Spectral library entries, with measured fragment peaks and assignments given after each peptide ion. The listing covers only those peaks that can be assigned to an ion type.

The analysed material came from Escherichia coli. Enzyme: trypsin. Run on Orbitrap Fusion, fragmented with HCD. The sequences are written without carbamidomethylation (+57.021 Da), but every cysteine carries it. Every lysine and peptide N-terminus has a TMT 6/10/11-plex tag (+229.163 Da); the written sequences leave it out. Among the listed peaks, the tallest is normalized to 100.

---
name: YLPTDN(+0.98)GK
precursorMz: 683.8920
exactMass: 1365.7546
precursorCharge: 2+
productMz: [365.2446,376.2817,393.2395,431.2325,433.3032,478.3287,506.3235,548.3302,663.3569,674.8851,704.4240,764.4042,819.4506,843.4464,861.4564,934.4769,974.5403]
relInt: [30,8,100,6,86,22,69,35,10,6,3,10,21,6,91,24,23]
annotation: ["a1+","y1+","b1+","y6++","y2+","a2+","b2+","y3+","y4+","parent-H2O++","b4+","y5+","b5+","y6-H2O+","y6+","b6+","y7+"]
Confidence: secure

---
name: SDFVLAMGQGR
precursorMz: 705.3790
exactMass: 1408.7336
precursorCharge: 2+
productMz: [158.0921,175.1186,215.1134,317.2081,400.1933,417.2198,432.2349,531.2335,548.2603,579.3031,602.2704,619.2971,650.3766,678.3713,696.3715,732.3810,791.4553,831.4490,862.4918,978.5168,993.5316,1050.5533,1093.5435]
relInt: [18,33,13,19,9,19,100,10,15,57,9,27,19,84,30,37,74,25,77,100,21,16,27]
annotation: ["y1-NH3+","y1+","y2-NH3+","b1+","y4-NH3+","y4+","b2+","y5-NH3+","y5+","b3+","y6-NH3+","y6+","a4+","b4+","parent-H2O++","y7+","b5+","y8+","b6+","y9+","b7+","b8+","y10+"]
Confidence: secure